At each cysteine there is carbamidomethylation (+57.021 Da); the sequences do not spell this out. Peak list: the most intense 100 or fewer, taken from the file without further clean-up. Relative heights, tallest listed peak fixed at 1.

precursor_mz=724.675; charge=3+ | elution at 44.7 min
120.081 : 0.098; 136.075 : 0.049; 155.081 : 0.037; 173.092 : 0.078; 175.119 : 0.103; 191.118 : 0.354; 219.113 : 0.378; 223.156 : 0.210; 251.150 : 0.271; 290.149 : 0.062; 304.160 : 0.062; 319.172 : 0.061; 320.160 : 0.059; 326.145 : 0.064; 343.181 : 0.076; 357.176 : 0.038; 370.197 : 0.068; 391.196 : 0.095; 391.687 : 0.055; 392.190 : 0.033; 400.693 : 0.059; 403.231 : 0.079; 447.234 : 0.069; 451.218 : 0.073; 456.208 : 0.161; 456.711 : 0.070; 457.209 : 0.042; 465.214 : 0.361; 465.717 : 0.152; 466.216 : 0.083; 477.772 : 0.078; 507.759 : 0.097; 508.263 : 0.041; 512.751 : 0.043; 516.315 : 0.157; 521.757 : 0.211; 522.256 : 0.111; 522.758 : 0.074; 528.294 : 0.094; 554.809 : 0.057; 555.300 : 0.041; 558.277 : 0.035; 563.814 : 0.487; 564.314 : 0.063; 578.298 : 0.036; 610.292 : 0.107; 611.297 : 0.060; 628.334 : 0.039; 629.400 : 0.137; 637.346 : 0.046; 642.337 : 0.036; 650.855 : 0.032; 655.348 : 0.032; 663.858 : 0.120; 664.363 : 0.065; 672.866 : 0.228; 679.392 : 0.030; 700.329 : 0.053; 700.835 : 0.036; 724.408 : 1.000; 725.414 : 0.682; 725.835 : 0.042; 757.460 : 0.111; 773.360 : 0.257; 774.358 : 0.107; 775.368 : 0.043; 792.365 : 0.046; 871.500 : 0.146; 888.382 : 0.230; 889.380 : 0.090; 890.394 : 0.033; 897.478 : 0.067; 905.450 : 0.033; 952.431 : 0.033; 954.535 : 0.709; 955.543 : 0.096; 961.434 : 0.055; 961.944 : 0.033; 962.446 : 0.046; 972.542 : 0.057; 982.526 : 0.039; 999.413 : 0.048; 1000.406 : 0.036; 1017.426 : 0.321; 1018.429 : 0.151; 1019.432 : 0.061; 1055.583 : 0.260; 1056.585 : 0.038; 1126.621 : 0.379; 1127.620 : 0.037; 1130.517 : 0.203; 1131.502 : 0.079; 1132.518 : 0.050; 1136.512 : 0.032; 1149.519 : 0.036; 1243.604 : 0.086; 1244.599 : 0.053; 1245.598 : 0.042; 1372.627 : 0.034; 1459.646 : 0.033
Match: HLHSTHSELLEDYYQSGR - 99%
Modified residues: none
Formula: C94H138N28O32
Calculated monoisotopic mass: 2171.0032 Da
Matched intensity: 38%
Backbone bonds with an ion: 12 of 17
Source protein: ATP-binding cassette sub-family D member 3 (Abcd3, P55096)
Observed mass: 2171.003 Da
Fragment annotation: 465.214 b(8)²⁺, 1017.426 y(8), 251.150 b(2), 773.360 y(6), 888.382 y(7), 521.757 b(9)²⁺, 223.156 a(2), 1130.517 y(9), 456.208 b(8)-H2O²⁺, 465.717 b(8)²⁺ M+1, 1018.429 y(8) M+1, 522.256 b(9)²⁺ M+1, 610.292 y(5), 774.358 y(6) M+1, 175.119 y(1), 889.380 y(7) M+1, 1243.604 y(10), 466.216 b(8)²⁺ M+2, 522.758 b(9)²⁺ M+2, 456.711 b(8)-H2O²⁺ M+1, 447.234 y(4), 370.197 b(3)-H2O, 326.145 internal HST, 1019.432 y(8) M+2, 319.172 y(3), 611.297 y(5) M+1, 400.693 b(7)²⁺, 961.434 y(16)²⁺, 391.687 b(7)-H2O²⁺, 700.329 b(12)²⁺, 1244.599 y(10) M+1, 136.075 imm Y, 999.413 y(8)-H2O, 512.751 b(9)-H2O²⁺, 775.368 y(6) M+2, 457.209 b(8)-H2O²⁺ M+2, 1245.598 y(10) M+2, 357.176 b(6)²⁺, 578.298 b(10)²⁺, 700.835 b(12)²⁺ M+1, 558.277 b(5)-H2O, 1372.627 y(11), 952.431 y(16)-H2O²⁺, 1459.646 y(12), 392.190 b(7)-H2O²⁺ M+1

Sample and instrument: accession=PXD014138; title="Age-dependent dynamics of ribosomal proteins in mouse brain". Taxon: Mus musculus. The sample: strain: CD-1 IGS. The protease here was trypsin. Instrument of acquisition: Orbitrap Fusion.